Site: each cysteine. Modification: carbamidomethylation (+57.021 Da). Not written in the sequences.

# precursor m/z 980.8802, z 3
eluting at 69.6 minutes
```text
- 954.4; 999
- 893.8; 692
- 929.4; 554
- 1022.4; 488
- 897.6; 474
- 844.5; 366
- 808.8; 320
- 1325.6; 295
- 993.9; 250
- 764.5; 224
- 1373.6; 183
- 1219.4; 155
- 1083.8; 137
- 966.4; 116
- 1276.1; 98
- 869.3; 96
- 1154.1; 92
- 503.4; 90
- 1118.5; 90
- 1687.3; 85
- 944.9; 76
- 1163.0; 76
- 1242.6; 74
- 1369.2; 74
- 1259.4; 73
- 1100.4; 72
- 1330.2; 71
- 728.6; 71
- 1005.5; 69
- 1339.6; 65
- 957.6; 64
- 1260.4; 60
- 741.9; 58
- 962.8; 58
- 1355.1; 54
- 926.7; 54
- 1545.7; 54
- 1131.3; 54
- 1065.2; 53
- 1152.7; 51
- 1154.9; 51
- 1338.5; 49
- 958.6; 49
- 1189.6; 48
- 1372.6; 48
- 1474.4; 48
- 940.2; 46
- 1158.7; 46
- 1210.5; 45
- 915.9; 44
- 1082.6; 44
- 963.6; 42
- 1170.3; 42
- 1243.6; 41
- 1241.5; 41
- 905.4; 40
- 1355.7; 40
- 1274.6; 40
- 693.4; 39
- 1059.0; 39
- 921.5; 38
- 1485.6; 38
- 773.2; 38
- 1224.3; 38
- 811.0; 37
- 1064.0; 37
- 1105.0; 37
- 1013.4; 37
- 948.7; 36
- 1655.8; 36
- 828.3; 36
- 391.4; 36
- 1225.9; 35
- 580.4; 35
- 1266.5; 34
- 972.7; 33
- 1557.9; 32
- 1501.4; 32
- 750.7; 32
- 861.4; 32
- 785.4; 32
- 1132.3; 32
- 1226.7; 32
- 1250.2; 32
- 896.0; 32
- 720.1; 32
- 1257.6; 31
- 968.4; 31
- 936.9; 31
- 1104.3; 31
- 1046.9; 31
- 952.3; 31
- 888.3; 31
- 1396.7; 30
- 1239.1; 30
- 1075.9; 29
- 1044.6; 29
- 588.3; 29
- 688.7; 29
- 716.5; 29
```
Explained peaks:
y5 503.4
y9 897.6
y10 +G 954.4
y11 +E 1083.8
b12 1005.5
b13 +L 1118.5
b14 +A 1189.6
b16 +AL 1373.6
b18 +TA 1545.7
b19++ +A 808.8
b20++ +A 844.5
b21++ +V 893.8
b22++ +A 929.4
b23++ +E 993.9
b24++ +G 1022.4
b28++ 1219.4
b29++ +I 1276.1
b30++ +V 1325.6
b15-H2O 1242.6
b18-H2O++ 764.5
b27-H2O++ 1154.1
b15-H2O 13C 1243.6
Sequences that fit:
  GGAGGTTTTVTTLAALTAAAVAEGPAIIIVSGK - 90%
Calculated mass: 2939.6179 Da | Bonds covered: 14 of 32 | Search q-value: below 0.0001 | Observed mass: 2939.619 Da | Order not fixed by the main ion series: G1-T12, A15-L16, T17-A18, P25-I28, S31-K33

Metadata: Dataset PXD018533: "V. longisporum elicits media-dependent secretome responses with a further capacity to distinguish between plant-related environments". The sample is from Verticillium longisporum. Proteins were proteolysed with trypsin. Instrument used: LTQ Orbitrap Velos. Fragmentation used: CID. Fragment m/z values are accurate only to about 0.5.